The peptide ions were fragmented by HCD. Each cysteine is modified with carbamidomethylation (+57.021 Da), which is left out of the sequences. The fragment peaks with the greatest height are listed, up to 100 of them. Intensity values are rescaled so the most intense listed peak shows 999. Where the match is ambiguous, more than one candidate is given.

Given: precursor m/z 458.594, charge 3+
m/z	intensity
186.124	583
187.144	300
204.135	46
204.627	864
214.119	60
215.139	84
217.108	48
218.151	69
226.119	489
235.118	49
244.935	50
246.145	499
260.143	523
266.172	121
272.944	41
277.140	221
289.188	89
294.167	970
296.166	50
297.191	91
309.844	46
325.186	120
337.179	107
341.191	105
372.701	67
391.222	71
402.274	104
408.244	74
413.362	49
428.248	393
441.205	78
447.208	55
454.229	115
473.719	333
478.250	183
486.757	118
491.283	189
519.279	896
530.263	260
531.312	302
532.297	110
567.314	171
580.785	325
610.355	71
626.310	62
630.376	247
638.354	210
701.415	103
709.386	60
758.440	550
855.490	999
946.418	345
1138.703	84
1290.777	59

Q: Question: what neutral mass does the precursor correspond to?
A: Subtract 1.00728 from the m/z and multiply the result by 3: 1372.760 Da.

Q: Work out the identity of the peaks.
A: y2 +AK at 218.151, y3 +A at 289.188, y4 +L at 402.274, y5 +E at 531.312, y6 +V at 630.376, y7 +A at 701.415, y8 +G at 758.440, y9 +P at 855.490, y9++ at 428.248, b2 +RH at 294.167, b3 +P at 391.222, b4 +Q at 519.279, b4++ at 260.143, b6++ +PG at 337.179, b7++ +A at 372.701, b9++ +VE at 486.757, y11-NH3++ at 532.297, b2-NH3 at 277.140, b9-NH3++ at 478.250, a2 at 266.172, a4 at 491.283, internal PQ at 226.119, internal HP at 235.118, internal PGAV at 325.186, internal PGAVE at 454.229, internal PGAVEL at 567.314

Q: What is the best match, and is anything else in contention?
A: RHPQPGAVELAAK
Probability correct: 99%
Other contenders: none

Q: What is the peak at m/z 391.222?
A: mz=391.222; ion=b3; description=the first 3 residues (RHP), charge 1+

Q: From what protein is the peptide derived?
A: Multifunctional protein CAD (CAD, P27708), residues 2024 to 2036.